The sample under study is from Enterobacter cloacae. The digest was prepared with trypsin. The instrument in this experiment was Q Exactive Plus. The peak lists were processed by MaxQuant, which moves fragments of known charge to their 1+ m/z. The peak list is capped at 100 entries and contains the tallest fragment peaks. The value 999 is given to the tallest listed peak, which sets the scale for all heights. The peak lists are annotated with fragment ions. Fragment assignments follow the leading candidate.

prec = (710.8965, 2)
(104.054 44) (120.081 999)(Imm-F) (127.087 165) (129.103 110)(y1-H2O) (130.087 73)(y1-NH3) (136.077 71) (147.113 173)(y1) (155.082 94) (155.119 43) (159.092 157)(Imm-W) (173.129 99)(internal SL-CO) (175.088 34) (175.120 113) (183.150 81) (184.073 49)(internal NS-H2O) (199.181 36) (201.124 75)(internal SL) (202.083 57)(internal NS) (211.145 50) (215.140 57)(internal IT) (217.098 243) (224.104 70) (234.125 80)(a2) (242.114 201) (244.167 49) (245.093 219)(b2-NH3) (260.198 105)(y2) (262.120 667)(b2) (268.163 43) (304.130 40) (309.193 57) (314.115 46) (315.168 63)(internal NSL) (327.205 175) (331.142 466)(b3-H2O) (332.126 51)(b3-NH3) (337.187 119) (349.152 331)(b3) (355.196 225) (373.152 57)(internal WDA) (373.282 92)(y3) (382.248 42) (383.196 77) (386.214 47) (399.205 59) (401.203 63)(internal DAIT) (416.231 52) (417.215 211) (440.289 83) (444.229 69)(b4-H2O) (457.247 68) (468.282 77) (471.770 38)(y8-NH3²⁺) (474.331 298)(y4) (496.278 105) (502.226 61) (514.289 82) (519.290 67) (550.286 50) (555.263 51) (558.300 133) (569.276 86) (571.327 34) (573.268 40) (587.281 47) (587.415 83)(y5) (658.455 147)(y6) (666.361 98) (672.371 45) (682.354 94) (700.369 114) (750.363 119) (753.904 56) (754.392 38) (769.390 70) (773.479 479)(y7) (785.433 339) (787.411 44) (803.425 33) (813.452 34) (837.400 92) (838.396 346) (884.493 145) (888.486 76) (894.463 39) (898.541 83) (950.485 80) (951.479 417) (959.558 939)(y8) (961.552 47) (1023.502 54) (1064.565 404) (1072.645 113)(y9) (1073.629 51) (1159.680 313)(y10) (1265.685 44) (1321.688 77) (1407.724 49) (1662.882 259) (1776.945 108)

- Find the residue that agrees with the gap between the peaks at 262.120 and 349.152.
  The residue matching the gap of 87.032 is serine (S), residue mass 87.032.

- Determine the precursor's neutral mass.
  In daltons, 1419.778, from (m/z − 1.00728) × 2.

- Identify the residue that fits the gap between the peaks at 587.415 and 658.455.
  Observed difference: 71.040. Matching residue: alanine (A). Residue mass: 71.037.

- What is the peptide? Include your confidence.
  FNSLWDAITLIK
Est. probability: 99%